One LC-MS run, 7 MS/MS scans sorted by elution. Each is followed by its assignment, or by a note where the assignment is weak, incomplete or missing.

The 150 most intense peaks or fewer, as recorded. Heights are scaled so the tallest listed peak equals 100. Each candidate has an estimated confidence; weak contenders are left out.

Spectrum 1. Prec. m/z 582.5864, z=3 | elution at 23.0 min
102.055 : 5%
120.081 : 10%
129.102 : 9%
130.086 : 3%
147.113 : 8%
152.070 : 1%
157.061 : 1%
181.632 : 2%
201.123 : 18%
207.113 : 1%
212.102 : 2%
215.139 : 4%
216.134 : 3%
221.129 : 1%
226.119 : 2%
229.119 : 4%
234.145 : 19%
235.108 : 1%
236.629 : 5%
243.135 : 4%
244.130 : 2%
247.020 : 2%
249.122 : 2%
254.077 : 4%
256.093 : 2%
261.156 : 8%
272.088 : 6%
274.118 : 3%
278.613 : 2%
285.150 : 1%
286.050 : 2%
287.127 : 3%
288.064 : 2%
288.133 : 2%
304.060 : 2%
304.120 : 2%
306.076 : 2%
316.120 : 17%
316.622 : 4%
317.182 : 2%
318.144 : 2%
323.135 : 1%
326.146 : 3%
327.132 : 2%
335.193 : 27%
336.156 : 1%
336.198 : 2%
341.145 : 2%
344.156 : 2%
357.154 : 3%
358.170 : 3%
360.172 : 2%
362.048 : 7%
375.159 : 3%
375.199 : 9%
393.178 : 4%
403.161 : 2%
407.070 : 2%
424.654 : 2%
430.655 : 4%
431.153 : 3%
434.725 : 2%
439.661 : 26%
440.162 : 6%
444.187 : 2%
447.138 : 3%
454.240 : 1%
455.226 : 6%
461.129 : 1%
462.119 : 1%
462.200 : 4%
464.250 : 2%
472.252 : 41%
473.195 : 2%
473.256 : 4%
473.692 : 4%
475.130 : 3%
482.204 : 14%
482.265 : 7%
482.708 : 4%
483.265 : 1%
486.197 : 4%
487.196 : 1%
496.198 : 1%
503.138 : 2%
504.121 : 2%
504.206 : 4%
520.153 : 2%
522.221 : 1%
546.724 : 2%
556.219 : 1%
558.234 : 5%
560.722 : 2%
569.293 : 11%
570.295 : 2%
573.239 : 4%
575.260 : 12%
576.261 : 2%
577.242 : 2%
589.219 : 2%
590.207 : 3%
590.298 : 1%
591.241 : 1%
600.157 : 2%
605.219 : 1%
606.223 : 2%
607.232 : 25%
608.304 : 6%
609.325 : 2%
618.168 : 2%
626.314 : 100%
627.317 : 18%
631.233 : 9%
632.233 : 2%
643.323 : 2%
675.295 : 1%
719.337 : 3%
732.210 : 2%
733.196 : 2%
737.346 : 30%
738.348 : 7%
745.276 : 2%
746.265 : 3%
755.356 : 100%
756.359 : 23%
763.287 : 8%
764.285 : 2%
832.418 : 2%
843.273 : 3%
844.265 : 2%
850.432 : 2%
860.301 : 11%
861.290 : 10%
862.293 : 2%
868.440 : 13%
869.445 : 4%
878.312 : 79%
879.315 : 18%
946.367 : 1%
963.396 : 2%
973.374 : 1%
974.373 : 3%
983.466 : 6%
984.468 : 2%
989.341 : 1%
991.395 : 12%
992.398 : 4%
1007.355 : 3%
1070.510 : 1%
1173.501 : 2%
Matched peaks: -
Proposed sequence: none found

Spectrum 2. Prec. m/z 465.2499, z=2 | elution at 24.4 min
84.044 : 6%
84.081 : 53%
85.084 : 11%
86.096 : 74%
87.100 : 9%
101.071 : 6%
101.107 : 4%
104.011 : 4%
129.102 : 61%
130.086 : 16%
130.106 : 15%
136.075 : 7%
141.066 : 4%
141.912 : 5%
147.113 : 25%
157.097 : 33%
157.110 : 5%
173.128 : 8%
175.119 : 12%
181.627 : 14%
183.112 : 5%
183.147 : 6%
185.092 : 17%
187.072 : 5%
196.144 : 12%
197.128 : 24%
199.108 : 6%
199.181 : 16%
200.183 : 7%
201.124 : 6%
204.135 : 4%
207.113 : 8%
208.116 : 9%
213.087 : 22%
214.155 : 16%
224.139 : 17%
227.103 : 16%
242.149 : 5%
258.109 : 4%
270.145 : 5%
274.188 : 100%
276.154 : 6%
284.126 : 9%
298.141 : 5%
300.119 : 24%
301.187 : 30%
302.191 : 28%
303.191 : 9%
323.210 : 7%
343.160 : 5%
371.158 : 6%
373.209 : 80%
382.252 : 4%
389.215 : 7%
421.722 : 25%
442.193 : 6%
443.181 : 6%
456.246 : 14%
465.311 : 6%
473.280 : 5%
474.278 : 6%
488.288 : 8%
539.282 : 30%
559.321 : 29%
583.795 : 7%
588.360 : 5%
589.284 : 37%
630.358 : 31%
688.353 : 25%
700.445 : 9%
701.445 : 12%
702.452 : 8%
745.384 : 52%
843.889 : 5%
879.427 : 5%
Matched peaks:
  147.113 y1 +K
  276.154 y2 +E
  373.209 y3 +P
  589.284 y5 +TD
  688.353 y6 +V
  242.149 b2 +QL
  129.102 y1-18
  130.086 y1-17
  224.139 b2-18
  323.210 b3-18
  539.282 b5-18
  101.071 a1
  214.155 a2
  456.246 precursor-18^2
  84.044 E-18 immonium
  84.081 K-17 immonium
  86.096 L/I immonium
  101.107 K immonium
  85.084 K-17 immonium 13C
  87.100 L/I immonium 13C
  130.106 y1-18 13C
Proposed sequence: QLVTDPEK
Estimated confidence: 0.80

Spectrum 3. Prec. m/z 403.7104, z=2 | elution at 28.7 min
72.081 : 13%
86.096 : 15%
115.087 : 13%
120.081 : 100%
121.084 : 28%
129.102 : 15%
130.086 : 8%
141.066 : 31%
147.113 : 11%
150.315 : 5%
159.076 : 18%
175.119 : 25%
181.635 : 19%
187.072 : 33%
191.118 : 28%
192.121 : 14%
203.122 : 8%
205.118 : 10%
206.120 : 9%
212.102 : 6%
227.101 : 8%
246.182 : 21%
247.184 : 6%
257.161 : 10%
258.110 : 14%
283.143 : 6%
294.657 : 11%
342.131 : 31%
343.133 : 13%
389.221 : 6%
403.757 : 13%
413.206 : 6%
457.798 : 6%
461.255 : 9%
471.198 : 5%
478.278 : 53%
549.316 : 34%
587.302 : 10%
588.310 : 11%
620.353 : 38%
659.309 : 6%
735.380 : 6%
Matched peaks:
  175.119 y1 +R
  478.278 y4 +GFV
  549.316 y5 +A
  620.353 y6 +A
  735.380 y7 +D
  187.072 b2 +AD
  258.110 b3 +A
  257.161 y2-17
  461.255 y4-17
  159.076 a2
  72.081 V immonium
  120.081 F immonium
  121.084 F immonium 13C
Proposed sequence: ADAAGFVR
Estimated confidence: 0.90
Cleavages seen: 5 of 7

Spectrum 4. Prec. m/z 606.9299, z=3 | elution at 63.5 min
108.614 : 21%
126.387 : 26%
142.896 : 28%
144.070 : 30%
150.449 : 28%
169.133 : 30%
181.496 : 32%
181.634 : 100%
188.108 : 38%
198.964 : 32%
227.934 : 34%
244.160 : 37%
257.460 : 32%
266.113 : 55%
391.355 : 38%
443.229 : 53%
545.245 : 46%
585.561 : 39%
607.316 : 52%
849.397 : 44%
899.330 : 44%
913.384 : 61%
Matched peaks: -
Proposed sequence: unidentified

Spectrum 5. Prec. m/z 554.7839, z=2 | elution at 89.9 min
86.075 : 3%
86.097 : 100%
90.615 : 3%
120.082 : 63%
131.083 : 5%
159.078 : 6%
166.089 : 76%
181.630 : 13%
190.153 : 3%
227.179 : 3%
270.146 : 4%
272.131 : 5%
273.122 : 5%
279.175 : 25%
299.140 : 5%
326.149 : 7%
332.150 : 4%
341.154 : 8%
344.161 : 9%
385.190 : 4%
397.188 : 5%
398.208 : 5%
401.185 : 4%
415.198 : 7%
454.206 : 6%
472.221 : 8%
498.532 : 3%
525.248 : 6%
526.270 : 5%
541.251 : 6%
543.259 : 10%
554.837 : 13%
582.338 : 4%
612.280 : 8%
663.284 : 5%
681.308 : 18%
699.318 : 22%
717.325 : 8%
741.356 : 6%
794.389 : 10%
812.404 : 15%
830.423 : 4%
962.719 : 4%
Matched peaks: -
Proposed sequence: unassigned

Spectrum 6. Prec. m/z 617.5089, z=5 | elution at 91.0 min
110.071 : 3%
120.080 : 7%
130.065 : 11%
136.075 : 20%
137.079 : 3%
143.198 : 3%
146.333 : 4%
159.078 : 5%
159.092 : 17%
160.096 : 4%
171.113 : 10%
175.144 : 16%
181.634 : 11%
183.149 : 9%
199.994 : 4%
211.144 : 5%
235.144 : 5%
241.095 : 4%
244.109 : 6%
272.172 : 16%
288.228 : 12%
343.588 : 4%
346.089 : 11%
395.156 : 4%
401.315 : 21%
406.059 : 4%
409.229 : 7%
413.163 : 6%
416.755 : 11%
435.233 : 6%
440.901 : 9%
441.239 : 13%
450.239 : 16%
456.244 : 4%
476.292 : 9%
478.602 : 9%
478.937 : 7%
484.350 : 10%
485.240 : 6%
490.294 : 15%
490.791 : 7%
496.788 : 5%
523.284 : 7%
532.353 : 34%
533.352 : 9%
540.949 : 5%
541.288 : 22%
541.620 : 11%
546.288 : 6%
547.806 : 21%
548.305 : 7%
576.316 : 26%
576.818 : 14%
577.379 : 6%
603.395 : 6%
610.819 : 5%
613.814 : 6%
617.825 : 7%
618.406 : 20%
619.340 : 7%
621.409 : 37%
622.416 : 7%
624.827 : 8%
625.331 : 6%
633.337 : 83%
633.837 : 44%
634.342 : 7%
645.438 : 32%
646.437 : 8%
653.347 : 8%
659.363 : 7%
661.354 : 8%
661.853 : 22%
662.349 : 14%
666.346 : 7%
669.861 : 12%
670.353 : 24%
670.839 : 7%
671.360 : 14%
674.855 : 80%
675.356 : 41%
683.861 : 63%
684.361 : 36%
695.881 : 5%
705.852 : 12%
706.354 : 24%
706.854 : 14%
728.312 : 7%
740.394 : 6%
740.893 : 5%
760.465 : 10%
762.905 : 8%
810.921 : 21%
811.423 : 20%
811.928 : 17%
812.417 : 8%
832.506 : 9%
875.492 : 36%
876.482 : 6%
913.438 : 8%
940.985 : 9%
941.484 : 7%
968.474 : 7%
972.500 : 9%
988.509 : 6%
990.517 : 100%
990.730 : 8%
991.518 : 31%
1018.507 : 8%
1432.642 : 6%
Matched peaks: -
Proposed sequence: unknown

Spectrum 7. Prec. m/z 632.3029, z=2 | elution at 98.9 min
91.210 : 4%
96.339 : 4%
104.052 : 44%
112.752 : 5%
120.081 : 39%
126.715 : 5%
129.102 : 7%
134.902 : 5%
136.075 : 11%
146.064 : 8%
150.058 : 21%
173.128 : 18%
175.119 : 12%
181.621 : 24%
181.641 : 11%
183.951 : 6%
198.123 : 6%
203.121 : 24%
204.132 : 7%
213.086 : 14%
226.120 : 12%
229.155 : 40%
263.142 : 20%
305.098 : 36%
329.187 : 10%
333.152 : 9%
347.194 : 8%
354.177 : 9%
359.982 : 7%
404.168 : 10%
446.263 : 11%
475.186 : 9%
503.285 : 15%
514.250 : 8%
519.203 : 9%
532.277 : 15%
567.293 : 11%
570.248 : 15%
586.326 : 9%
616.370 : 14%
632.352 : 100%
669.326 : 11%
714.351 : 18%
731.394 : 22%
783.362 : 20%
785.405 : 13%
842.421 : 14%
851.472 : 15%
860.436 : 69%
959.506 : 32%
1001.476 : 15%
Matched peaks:
  347.194 y3 +EAK
  446.263 y4 +V
  503.285 y5 +G
  616.370 y6 +L
  731.394 y7 +D
  860.436 y8 +E
  959.506 y9 +V
  305.098 b2 +(ac)-MM
  404.168 b3 +V
  129.102 y1-18
  329.187 y3-18
  842.421 y8-18
  146.064 a1
  475.186 int. MVED
  104.052 M immonium
Proposed sequence: (ac)-MMVEDLGVEAK
Estimated confidence: 0.95
Cleavages seen: 7 of 10

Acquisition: The sample originates from Arabidopsis thaliana. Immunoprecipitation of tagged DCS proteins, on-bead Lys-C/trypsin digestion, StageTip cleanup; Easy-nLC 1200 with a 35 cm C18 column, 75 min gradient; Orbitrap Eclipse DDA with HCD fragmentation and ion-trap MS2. Conditions of this sample: genotype: DCS1 overexpression (YFP tag); treatment: immunoprecipitation bait DCS1 (YFP tag). Protein digestion was performed with trypsin. The technique used to fragment the peptides was HCD.